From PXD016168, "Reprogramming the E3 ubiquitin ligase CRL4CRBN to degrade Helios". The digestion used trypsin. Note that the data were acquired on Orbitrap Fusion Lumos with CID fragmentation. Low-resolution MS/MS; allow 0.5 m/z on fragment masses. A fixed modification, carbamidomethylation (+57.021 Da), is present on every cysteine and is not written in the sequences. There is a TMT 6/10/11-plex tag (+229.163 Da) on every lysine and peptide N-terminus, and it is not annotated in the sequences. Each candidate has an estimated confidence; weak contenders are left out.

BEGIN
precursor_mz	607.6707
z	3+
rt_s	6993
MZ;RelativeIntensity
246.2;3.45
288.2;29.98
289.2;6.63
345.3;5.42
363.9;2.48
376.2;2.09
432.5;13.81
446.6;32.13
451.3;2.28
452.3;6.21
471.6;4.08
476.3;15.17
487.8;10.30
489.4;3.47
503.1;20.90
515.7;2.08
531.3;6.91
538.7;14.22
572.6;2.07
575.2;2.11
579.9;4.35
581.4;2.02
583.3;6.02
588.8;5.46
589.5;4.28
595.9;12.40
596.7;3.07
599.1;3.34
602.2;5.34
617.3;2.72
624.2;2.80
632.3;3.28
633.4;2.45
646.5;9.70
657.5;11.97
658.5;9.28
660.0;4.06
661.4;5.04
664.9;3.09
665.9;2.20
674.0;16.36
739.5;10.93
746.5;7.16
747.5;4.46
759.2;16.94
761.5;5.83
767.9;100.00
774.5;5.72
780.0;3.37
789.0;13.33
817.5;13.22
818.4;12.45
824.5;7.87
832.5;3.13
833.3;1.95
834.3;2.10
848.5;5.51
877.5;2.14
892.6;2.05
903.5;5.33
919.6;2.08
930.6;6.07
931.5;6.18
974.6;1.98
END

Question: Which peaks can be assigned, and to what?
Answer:
288.2 → y2
632.3 → y6
746.5 → y7
817.5 → y8
930.6 → y9
657.5 → b4
446.6 → b6^2
503.1 → b7^2
538.7 → b8^2
747.5 → y7 13C

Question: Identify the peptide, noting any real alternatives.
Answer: LGAWPHLANGTADLR
Assignment confidence: confident

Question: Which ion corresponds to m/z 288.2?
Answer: The signal at m/z 288.2 corresponds to y2, namely the last 2 residues (LR), charge 1+.

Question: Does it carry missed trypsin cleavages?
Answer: There are none.

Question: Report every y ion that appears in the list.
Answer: y2, y6, y7, y8 and y9.

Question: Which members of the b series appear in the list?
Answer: b4, b6, b7 and b8.